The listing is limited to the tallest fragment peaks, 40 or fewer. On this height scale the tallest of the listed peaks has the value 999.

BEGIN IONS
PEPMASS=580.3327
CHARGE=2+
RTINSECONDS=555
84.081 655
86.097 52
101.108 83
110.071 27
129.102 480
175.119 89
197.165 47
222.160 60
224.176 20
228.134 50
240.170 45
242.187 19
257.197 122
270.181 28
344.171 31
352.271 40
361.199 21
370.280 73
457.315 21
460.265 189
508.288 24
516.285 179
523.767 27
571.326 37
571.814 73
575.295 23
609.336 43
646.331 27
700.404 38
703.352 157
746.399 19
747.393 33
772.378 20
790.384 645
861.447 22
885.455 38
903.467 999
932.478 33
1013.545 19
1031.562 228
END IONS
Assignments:
mz,ion
175.119,y1
361.199,y2
460.265,y3
575.295,y4
646.331,y5
703.352,y6
790.384,y7
903.467,y8
1031.562,y9
516.285,y9(2+)
257.197,b2
370.280,b3
457.315,b4
700.404,b7
344.171,y2-NH3
772.378,y7-H2O
885.455,y8-H2O
1013.545,y9-H2O
240.170,b2-NH3
352.271,b3-H2O
101.108,a1
571.326,precursor-H2O(2+)
571.814,precursor-NH3(2+)
242.187,KL internal
84.081,Imm-K-NH3
86.097,Imm-L/I
Candidate: KKLSGADVWR
Confidence: 99%
Matched intensity: 81%
Backbone bonds with an ion: 9 of 9
Protein: Alanine--tRNA ligase (ALA1, A0A8S8ZG11)
Protein positions: 551-560
Species: Sordaria macrospora
Observed mass: 1158.651 Da
Order not fixed by the main ion series: none

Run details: The biological material was derived from Sordaria macrospora. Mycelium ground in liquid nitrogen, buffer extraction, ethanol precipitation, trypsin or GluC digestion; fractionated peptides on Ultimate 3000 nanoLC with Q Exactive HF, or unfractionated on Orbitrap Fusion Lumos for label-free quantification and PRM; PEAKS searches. Sample details: strain: R19027 (wild type); genotype: wild type; genome: PRJNA391581; material: mycelium; time: 7 days; medium: BMM liquid medium; method: trypsin digestion, pH 8. Proteins were cut into peptides with trypsin.